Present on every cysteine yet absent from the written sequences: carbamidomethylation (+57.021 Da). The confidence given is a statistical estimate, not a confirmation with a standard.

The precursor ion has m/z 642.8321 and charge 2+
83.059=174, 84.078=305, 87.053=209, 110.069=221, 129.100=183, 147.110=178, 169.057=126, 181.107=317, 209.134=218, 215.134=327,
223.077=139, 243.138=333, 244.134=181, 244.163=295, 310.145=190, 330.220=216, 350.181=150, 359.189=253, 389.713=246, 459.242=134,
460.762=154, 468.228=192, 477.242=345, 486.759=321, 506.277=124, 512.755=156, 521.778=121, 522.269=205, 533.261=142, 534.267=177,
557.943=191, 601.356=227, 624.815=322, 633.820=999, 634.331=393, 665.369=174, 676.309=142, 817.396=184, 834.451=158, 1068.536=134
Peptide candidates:
#1 EIAHTISNSANK (confidence 0.98)
PTMs: none
Elemental formula: C53H89N17O20
Calculated monoisotopic mass: 1283.6470 Da
Matched intensity: 43%
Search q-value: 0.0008
From protein: Prohibitin (L484_010535, W9R5K3)
Measured neutral mass: 1283.650 Da
Residues whose order the peaks leave open: E1-I2, A3-H4, T5-I6, N8-S9
Fragment assignments:
83.059=174 ?, 84.078=305 ?, 87.053=209 ?, 110.069=221 H immonium, 129.100=183 ?, 147.110=178 y1, 169.057=126 ?, 181.107=317 ?, 209.134=218 ?, 215.134=327 ?,
223.077=139 ?, 243.138=333 b2, 244.134=181 y2-17, 244.163=295 ?, 310.145=190 ?, 330.220=216 ?, 350.181=150 ?, 359.189=253 ?, 389.713=246 ?, 459.242=134 ?,
460.762=154 ?, 468.228=192 b9-18^2, 477.242=345 b9^2, 486.759=321 ?, 506.277=124 ?, 512.755=156 b10^2, 521.778=121 y10^2, 522.269=205 ?, 533.261=142 y5, 534.267=177 b5-18,
557.943=191 ?, 601.356=227 ?, 624.815=322 ?, 633.820=999 precursor-18^2, 634.331=393 precursor-17^2, 665.369=174 b6, 676.309=142 ?, 817.396=184 y8-17, 834.451=158 y8, 1068.536=134 ?

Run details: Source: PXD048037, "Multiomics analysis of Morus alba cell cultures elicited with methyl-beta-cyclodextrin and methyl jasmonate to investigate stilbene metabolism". The sample was sourced from Morus alba. The sample: material: suspension culture cells; extract: total protein, phenol extraction, tryptic digest; treatment: control (unelicited); time: 24 h. Protease for the digest: trypsin. Instrument = 6550 iFunnel Q-TOF LC/MS; fragmentation = CID.